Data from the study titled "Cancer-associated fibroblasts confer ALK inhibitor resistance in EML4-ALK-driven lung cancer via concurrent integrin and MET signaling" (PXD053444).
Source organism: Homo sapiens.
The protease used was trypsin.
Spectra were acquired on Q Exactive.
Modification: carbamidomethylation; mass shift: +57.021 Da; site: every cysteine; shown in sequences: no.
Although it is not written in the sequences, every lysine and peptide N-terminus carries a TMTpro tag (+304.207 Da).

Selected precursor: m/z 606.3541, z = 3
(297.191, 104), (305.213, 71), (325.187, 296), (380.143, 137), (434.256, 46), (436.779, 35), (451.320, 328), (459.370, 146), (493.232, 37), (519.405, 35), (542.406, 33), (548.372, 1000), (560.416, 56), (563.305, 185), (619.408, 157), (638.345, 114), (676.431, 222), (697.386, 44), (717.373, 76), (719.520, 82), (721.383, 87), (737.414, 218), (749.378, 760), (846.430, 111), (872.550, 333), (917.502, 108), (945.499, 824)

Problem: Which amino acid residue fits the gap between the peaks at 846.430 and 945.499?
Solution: The match is valine (V): gap 99.069, residue mass 99.068.

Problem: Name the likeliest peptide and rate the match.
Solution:
#1 EEWPVPGVAPK	confident, 99%

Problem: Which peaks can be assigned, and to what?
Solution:
305.21 intact tag
325.19 internal-PGVA
434.26 b(1)
436.78 y(6)++
451.32 y(1)
548.37 y(2)
619.41 y(3)
721.38 a(3)
749.38 b(3)
846.43 b(4)
872.55 y(6)
917.50 a(5)
945.50 b(5)

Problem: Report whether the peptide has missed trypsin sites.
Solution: Missed cleavages: none.